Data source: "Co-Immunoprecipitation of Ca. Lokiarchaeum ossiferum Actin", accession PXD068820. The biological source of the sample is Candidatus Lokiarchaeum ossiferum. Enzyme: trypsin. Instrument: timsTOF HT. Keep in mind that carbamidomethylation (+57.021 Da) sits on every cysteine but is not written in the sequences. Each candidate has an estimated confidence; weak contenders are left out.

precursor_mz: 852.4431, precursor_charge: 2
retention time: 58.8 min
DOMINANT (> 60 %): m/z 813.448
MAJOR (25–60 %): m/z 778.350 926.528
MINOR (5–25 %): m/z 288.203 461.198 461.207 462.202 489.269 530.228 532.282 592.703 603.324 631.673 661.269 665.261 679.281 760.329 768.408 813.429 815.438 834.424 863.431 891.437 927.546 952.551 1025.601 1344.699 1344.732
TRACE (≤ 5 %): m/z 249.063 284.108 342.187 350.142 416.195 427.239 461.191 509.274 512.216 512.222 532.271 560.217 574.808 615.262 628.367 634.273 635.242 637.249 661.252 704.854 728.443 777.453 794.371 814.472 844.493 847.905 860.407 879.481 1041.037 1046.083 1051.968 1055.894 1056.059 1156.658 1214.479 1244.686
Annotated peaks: 461.207 b4; 489.269 y5; 509.274 internal PLNPS; 530.228 b5-H2O; 661.269 b6-H2O; 679.281 b6; 778.350 b7; 813.448 y8; 891.437 b8; 926.528 y9; 1025.601 y10; 1344.732 y13
Best hit: DMITSMVLPLNPSSAK, very likely
Monoisotopic mass: 1702.8634 Da; Explained intensity: 51%; From protein: Uncharacterized protein (NEF87_001880, A0ABY6HQ04); Position in protein: 39-54; Neutral mass: 1702.872 Da; Order not shown by the fragments: D1-I3, S5-M6, P9-N11, P12-K16